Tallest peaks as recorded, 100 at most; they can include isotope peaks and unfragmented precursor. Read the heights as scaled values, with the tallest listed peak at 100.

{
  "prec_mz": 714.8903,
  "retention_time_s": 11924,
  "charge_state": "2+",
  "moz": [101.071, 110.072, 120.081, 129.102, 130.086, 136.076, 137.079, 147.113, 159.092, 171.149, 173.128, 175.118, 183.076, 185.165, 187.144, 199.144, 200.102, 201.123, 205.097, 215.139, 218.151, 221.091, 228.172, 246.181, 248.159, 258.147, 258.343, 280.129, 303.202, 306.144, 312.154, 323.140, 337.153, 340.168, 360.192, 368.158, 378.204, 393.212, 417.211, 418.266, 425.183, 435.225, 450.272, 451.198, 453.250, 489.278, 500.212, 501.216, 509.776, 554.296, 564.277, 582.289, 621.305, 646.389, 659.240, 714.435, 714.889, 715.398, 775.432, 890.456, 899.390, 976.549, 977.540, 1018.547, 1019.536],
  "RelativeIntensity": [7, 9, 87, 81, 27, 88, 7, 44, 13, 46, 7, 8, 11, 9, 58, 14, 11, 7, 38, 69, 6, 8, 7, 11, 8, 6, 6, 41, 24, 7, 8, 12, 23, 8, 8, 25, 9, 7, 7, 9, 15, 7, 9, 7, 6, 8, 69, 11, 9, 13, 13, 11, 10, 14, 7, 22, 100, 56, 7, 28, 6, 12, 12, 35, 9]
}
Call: [Gln->pyro-Glu]-QVTVKDEPVFGVK
Est. probability: 99%
Calculated mass: 1427.7660 Da; Error: +0.0 ppm; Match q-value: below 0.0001
Marked peaks: 147.113 y_1, 246.181 y_2, 303.202 y_3, 450.272 y_4, 646.389 y_6, 775.432 y_7, 890.456 y_8, 1018.547 y_9, 509.776 y_9^2, 312.154 b_3, 129.102 y_1-H2O, 130.086 y_1-NH3, 228.172 y_2-H2O, 393.212 b_4-H2O, 714.889 parent^2, 101.071 imm. Q, 120.081 imm. F

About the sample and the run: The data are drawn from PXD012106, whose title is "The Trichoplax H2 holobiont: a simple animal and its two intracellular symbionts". Sample species: Trichoplax sp. H2. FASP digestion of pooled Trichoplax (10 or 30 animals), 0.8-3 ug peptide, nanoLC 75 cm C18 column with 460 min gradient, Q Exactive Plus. Conditions of this sample: material: whole animals. The proteins had been digested by trypsin. Fragmentation method: HCD.